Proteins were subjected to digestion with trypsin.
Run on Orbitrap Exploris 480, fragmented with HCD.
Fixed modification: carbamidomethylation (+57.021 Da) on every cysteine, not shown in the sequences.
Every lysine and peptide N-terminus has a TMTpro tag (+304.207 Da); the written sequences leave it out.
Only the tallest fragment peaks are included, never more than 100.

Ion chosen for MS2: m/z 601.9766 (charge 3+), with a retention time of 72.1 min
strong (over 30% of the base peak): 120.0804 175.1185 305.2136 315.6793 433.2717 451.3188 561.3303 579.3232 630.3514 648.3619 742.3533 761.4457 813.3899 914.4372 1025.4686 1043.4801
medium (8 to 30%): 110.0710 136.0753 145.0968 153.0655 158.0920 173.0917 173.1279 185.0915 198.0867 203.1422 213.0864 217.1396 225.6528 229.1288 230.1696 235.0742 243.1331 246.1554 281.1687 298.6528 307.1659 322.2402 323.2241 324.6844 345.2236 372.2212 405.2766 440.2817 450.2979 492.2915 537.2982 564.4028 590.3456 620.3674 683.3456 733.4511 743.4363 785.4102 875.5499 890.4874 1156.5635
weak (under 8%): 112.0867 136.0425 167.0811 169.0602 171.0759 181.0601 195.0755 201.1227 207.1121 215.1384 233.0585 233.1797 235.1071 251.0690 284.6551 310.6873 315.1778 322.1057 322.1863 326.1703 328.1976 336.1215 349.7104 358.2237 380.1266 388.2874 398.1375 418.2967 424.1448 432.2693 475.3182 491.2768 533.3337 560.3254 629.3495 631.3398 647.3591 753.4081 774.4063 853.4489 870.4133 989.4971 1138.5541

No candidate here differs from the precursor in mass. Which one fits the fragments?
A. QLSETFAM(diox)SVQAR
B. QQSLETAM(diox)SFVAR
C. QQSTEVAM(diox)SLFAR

QQSLETAM(diox)SFVAR, choice B. Matched b and y ion counts: 4 for A, 15 for B and 6 for C.

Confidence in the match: fairly high
Ion assignments:
175.1185  y1
246.1554  y2
345.2236  y3
492.2915  y4
579.3232  y5
742.3533  y6
813.3899  y7
914.4372  y8
1043.4801  y9
1156.5635  y10
433.2717  b1
561.3303  b2
648.3619  b3
761.4457  b4
890.4874  b5
158.0920  y1-NH3
229.1288  y2-NH3
328.1976  y3-NH3
1025.4686  y9-H2O
1138.5541  y10-H2O
630.3514  b3-H2O
631.3398  b3-NH3
743.4363  b4-H2O
405.2766  a1
533.3337  a2
620.3674  a3
733.4511  a4
145.0968  internal TA-CO
173.0917  internal TA
173.1279  internal SL-CO
201.1227  internal SL
207.1121  internal SF-CO
215.1384  internal LE-CO
233.0585  internal M(diox)S-H2O
235.0742  internal AM(diox)
235.1071  internal SF
243.1331  internal LE
251.0690  internal M(diox)S
322.1057  internal AM(diox)S
336.1215  internal TAM(diox)
380.1266  internal M(diox)SF-H2O
398.1375  internal M(diox)SF
112.0867  imm(R-NH3)
120.0804  imm(F)
305.2136  tag ion